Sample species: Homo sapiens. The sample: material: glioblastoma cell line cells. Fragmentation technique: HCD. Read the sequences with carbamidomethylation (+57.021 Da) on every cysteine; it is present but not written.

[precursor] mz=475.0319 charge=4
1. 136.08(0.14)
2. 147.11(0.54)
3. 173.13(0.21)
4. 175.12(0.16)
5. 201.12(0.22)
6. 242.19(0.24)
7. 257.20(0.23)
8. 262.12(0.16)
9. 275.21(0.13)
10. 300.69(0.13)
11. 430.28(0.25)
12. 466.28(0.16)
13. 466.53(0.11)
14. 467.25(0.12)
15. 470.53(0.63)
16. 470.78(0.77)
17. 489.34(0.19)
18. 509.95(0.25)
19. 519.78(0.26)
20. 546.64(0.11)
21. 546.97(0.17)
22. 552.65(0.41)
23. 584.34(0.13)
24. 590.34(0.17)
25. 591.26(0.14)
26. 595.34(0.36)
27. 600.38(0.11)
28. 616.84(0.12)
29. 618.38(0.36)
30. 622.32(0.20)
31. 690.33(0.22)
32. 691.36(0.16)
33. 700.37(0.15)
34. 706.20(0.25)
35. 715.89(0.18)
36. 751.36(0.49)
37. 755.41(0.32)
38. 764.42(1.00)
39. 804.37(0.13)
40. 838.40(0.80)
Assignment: LKKPPTDEELKETIKK
Match probability: 99%
PTMs: none
Elemental formula: C85H149N21O27
Theoretical neutral mass: 1896.0932 Da
Mass error: +2.8 ppm
Cleavages seen: 11 of 15
Stretches of unproven order: P5-T6, D7-E9, L10-K11
Matched peaks:
| m/z | ion |
|---|---|
| 147.11 | y1 |
| 242.19 | b2 |
| 257.20 | y2-H2O |
| 275.21 | y2 |
| 300.69 | y5-H2O 2+ |
| 430.28 | y7 2+ |
| 470.53 | precursor-H2O 4+ |
| 470.78 | precursor-NH3 4+ |
| 489.34 | y4 |
| 509.95 | y13 3+ |
| 519.78 | b9 2+ |
| 552.65 | y14 3+ |
| 584.34 | b15 3+ |
| 595.34 | y15 3+ |
| 616.84 | y10 2+ |
| 618.38 | y5 |
| 715.89 | y12 2+ |
| 755.41 | b13 2+ |
| 764.42 | y13 2+ |